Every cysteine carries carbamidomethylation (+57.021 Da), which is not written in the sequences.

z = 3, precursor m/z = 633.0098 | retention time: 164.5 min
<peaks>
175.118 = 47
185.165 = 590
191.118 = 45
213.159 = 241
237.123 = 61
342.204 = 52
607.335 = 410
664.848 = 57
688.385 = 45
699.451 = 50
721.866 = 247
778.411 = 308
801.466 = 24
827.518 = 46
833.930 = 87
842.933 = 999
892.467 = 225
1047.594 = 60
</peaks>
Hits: {"IVELNDGGVGRDAAELLR": "90%"}
Formula: C80H137N25O28 | Bond coverage: 7 of 17 | Observed mass: 1896.008 Da | Residues the ladder does not order: G7-L17
Fragment matches:
- y1, 175.118
- a2, 185.165
- b2, 213.159
- b3, 342.204
- y12^2, 607.335
- y13^2, 664.848
- y14^2, 721.866
- y15^2, 778.411
- y16-H2O^2, 833.930
- y16^2, 842.933
- y17^2, 892.467

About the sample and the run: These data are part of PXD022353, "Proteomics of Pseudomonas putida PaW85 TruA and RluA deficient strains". The sample was obtained from Pseudomonas putida KT2440. Conditions of this sample: strain: PaW85 (KT2440 isogenic); material: whole cells; genotype: truA deletion; medium: M9 glucose + casamino acids; time: mid-log phase. Cleavage enzyme: trypsin. Spectrometer: LTQ Orbitrap XL.